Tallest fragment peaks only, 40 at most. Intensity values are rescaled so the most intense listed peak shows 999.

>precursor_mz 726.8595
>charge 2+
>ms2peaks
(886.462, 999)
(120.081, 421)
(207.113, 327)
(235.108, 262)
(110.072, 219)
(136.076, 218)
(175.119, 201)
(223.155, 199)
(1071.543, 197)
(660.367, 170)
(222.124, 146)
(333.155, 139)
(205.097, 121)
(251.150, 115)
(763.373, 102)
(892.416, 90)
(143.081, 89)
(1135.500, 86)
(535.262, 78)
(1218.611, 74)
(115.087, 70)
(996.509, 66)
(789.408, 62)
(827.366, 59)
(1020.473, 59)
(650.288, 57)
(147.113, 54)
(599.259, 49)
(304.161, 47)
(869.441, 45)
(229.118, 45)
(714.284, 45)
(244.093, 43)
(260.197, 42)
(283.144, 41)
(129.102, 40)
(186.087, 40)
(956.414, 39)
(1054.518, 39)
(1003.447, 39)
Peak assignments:
m/z 175.119: y1 +R
m/z 304.161: y2 +E
m/z 660.367: y6
m/z 789.408: y7 +E
m/z 886.462: y8 +P
m/z 1071.543: y10 +GQ
m/z 1218.611: y11 +F
m/z 235.108: b2 +AY
m/z 869.441: y8-NH3
m/z 996.509: y9-H2O
m/z 1054.518: y10-NH3
m/z 207.113: a2
m/z 186.087: internal-GQ
m/z 205.097: internal-FG
m/z 333.155: internal-FGQ
m/z 120.081: imm. F
m/z 136.076: imm. Y
Assignment: AYFGQPEGSVIER
Confidence: 99%
Alternative assignments: none in contention
Mods: none
Formula: C65H97N17O21
Calculated monoisotopic mass: 1451.7045 Da
Neutral mass: 1451.704 Da
Stretches of unproven order: A1-Y2, G4-Q5, G8-I11

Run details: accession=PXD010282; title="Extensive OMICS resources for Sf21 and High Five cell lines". The study's record names Spodoptera frugiperda and Trichoplusia ni. Recorded for this sample: strain: Sf21; material: cells; extract: tryptic peptides, high pH reversed-phase prefractionated; method: MaxQuant Andromeda peak list, HCD FTMS. Digestion of the proteins employed trypsin. Where isotope peaks gave a fragment's charge, it was converted to its singly charged m/z.